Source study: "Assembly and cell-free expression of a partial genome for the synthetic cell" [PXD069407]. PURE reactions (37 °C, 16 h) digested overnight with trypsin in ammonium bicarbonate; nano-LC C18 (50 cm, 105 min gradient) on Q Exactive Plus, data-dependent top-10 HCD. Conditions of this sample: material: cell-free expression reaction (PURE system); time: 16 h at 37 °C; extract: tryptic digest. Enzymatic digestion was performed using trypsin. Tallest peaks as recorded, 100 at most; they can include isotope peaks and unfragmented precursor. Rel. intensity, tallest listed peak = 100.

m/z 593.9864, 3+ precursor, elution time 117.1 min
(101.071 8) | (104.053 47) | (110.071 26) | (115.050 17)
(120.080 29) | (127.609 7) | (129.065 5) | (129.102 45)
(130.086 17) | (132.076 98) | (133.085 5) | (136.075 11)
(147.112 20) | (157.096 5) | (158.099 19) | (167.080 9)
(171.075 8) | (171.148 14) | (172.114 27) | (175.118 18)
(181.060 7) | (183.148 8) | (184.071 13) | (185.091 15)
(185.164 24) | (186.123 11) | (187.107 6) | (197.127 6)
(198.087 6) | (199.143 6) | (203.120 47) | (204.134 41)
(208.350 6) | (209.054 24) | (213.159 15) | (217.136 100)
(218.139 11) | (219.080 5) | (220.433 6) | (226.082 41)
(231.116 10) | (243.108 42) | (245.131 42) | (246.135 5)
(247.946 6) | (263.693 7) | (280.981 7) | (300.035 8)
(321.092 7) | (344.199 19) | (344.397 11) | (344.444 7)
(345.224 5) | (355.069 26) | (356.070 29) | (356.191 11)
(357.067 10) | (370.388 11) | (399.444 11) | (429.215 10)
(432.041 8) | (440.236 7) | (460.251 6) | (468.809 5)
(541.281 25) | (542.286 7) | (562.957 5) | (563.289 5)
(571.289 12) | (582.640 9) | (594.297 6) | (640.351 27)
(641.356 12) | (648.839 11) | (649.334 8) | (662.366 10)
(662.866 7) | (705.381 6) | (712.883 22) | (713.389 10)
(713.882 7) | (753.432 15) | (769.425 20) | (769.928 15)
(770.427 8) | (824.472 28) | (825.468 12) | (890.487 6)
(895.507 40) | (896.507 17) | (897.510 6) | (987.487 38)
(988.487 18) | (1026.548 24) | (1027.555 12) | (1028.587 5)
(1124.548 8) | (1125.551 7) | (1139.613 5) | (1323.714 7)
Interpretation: NQLGSTIIVLATVVEGK + a calcium ion in place of two protons (+37.947 Da) (site open) 40%
Precursor neutral mass: 1778.937 Da
Peak assignments:
Imm-Q	101.071
y1-H2O	129.102
y1-NH3	130.086
y1	147.112
y2-H2O	186.123
y2-NH3	187.107
y2	204.134
b2-NH3	226.082
b2	243.108
b3	356.191
y14^2+	712.883
y14^2+ 13C	713.389
y15^2+	769.425
y15^2+ 13C	769.928
y15^2+ 13C2	770.427